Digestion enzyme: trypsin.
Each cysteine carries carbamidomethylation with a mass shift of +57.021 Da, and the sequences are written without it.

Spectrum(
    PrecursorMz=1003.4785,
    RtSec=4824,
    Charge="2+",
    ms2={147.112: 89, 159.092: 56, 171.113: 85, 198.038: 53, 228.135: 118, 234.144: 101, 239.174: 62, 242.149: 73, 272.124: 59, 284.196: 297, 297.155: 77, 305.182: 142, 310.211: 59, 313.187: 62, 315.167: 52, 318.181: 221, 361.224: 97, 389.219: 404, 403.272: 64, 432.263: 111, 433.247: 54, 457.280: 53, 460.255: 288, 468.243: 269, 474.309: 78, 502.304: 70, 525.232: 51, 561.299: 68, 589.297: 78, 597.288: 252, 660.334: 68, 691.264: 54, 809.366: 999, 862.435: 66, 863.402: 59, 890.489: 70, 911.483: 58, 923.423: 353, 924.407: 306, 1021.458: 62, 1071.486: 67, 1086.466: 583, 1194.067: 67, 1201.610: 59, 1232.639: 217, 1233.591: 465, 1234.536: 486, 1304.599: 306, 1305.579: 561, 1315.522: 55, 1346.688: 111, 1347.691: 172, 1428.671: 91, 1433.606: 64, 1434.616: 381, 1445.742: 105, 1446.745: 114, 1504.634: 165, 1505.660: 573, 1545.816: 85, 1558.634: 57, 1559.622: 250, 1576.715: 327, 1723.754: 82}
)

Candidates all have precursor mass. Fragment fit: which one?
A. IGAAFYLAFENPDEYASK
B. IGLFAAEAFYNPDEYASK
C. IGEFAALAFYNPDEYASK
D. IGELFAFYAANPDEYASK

Answer B: IGLFAAEAFYNPDEYASK.

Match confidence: 99%
Identified fragments: 147.112 (y1), 171.113 (b2), 234.144 (y2), 272.124 (internal-AAE), 284.196 (b3), 305.182 (y3), 318.181 (internal-GLF), 389.219 (internal-GLFA), 468.243 (y4), 474.309 (a5), 502.304 (b5), 597.288 (y5), 809.366 (y7), 923.423 (y8), 1086.466 (y9), 1304.599 (y11), 1433.606 (y12), 1504.634 (y13)